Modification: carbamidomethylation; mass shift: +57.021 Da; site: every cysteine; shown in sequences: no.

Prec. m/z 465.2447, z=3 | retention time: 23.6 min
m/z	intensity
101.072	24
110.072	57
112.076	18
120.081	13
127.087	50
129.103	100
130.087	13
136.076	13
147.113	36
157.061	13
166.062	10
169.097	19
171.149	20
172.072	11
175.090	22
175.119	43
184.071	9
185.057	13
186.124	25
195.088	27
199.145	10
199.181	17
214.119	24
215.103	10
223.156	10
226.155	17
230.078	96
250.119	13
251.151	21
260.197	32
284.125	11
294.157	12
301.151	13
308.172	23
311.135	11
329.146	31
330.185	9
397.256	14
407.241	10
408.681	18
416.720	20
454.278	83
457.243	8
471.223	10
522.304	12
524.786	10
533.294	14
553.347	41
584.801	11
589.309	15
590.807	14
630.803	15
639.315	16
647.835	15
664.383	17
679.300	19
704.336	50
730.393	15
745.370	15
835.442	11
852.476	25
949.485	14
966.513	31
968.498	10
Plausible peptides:
* VNN[Deamidated]VNGNQVGHLK (prob. 85%)
* VN[Deamidated]NVNGNQVGHLK (prob. 10%)
The doubt is over which residue is modified.
Mass error: +0.9 ppm; Matched intensity: 50%; Organism: Homo sapiens
Marked peaks for the leading candidate:
101.072	24	imm. Q
110.072	57	imm. H
112.076	18	n/a
120.081	13	n/a
127.087	50	n/a
129.103	100	y1-H2O
130.087	13	y1-NH3
136.076	13	n/a
147.113	36	y1
157.061	13	n/a
166.062	10	n/a
169.097	19	n/a
171.149	20	n/a
172.072	11	n/a
175.090	22	n/a
175.119	43	n/a
184.071	9	n/a
185.057	13	n/a
186.124	25	a2
195.088	27	n/a
199.145	10	n/a
199.181	17	n/a
214.119	24	b2
215.103	10	n/a
223.156	10	n/a
226.155	17	n/a
230.078	96	n/a
250.119	13	n/a
251.151	21	n/a
260.197	32	y2
284.125	11	n/a
294.157	12	internal-VGH
301.151	13	a3
308.172	23	internal-GHL
311.135	11	b3-H2O
329.146	31	b3
330.185	9	n/a
397.256	14	y3
407.241	10	internal-VGHL
408.681	18	n/a
416.720	20	n/a
454.278	83	y4
457.243	8	n/a
471.223	10	n/a
522.304	12	n/a
524.786	10	y10-NH3²⁺
533.294	14	y10²⁺
553.347	41	y5
584.801	11	n/a
589.309	15	n/a
590.807	14	y11²⁺
630.803	15	n/a
639.315	16	y12-NH3²⁺
647.835	15	y12²⁺
664.383	17	y6-NH3
679.300	19	n/a
704.336	50	n/a
730.393	15	n/a
745.370	15	n/a
835.442	11	y8-NH3
852.476	25	y8
949.485	14	y9-NH3
966.513	31	y9
968.498	10	n/a

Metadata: The analysed material came from Homo sapiens. Recorded for this sample: treatment: SP1 motif DNA; method: label-free. The protease used was trypsin. Fragmentation method: HCD.